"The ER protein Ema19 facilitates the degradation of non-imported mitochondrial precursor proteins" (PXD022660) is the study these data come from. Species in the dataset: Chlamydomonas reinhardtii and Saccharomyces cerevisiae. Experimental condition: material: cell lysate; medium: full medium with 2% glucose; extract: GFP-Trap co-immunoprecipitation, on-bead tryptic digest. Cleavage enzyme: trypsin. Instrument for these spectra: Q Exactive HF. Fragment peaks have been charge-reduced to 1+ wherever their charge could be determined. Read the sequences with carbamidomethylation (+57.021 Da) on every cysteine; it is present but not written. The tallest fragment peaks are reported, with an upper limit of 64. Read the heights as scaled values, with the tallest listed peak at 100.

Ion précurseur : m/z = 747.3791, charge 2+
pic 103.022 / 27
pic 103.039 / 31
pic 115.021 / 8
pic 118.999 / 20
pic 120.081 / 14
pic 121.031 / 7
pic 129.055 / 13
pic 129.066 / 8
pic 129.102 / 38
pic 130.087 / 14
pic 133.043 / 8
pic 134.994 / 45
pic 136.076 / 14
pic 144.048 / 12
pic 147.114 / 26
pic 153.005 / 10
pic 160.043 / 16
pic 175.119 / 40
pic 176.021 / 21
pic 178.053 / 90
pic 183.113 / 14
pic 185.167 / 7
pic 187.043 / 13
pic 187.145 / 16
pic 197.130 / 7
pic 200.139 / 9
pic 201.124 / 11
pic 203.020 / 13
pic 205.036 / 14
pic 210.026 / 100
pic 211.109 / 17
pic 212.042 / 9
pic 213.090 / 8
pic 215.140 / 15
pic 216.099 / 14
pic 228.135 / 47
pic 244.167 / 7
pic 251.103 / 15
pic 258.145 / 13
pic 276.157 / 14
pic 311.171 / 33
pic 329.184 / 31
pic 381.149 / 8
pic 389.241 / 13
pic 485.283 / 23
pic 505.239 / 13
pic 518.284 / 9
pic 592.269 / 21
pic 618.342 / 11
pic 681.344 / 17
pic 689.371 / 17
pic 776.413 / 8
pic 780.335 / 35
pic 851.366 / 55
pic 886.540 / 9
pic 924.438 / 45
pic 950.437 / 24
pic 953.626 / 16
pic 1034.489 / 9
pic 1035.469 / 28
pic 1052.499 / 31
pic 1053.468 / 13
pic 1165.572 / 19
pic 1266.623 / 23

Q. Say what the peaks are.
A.
mz,ion
147.114,y1+
276.157,y2+
389.241,y3+
518.284,y4+
681.344,y5+
924.438,y7+
1052.499,y8+
1165.572,y9+
1266.623,y10+
228.135,b2+
329.184,b3+
129.102,y1-H2O+
130.087,y1-NH3+
258.145,y2-H2O+
1034.489,y8-H2O+
1035.469,y8-NH3+
211.109,b2-NH3+
311.171,b3-H2O+
200.139,a2+
136.076,imm. Y

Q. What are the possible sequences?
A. LNTLQNEYEIEK
Certainty: 99%